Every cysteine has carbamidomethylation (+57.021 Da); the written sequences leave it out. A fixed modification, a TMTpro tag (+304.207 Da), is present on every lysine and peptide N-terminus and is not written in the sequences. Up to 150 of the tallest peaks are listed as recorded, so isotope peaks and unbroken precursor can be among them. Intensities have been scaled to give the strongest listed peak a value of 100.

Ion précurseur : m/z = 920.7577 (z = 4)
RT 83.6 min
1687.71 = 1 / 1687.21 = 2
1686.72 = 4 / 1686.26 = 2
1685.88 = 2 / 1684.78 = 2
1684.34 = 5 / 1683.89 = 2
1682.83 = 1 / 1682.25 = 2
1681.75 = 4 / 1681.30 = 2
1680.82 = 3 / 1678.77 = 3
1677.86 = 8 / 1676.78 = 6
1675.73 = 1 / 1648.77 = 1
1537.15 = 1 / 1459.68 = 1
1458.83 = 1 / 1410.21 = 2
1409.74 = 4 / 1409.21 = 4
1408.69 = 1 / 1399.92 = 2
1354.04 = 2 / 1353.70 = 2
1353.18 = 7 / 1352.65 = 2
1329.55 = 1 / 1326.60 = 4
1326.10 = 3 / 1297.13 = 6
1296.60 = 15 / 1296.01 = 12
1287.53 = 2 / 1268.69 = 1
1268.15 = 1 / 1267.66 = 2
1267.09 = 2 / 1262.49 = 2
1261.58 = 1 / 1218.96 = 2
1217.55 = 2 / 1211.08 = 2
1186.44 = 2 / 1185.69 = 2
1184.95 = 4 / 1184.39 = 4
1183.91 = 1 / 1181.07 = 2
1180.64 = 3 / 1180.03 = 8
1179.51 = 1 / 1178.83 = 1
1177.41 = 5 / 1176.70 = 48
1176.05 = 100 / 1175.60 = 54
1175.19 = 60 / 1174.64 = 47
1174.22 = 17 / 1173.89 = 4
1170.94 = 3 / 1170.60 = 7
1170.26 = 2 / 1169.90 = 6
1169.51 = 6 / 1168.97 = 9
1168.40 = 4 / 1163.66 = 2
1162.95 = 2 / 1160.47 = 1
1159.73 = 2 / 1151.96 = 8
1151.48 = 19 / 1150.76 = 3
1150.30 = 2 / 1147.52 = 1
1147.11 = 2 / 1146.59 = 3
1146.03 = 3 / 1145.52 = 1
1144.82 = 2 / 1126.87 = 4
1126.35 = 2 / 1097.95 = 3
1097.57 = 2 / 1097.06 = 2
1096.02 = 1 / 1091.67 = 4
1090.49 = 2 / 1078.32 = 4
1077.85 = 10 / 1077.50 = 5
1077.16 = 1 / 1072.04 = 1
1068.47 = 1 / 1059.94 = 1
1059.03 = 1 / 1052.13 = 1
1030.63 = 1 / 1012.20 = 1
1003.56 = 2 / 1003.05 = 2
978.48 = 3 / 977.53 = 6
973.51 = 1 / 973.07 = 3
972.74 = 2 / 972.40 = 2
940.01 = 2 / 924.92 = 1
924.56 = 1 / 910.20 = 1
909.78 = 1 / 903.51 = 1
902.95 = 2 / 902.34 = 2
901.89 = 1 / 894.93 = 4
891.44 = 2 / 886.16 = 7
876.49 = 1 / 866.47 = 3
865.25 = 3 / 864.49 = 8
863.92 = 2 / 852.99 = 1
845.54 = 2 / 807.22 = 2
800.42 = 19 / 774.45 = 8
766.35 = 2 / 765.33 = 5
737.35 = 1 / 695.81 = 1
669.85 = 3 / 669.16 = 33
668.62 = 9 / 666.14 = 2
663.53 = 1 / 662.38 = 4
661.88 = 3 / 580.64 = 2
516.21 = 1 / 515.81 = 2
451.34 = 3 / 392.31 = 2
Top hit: SCNVVLIGNQTADRPWIEYEFKK
Match probability: 90%
Share of listed intensity explained: 8%; Cleavages seen: 7 of 22; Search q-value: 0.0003; Protein: Thoeris protein ThsB TIR-like domain-containing protein (KY5_3708, A0A291QB50); Protein's organism: Streptomyces formicae; Residues the ladder does not order: S1-V4, G8-D13, R14-E18, Y19-K22
Interpreted peaks: 1296.01 [y16^2], 1180.03 [b18^2], 1677.86 [b13 M+1], 864.49 [b5], 1676.78 [b13], 977.53 [b6], 765.33 [b4], 451.34 [y1], 978.48 [b6 M+1], 1090.49 [b7], 766.35 [b4 M+1]

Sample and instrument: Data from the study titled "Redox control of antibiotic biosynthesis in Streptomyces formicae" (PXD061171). The material is from Streptomyces formicae. The sample: material: whole-cell biomass; medium: SFM agar; time: 5 days growth. The proteins underwent trypsin digestion. Fragmentation: CID; instrument: Orbitrap Eclipse. Expect fragment mass errors of up to 0.5 m/z.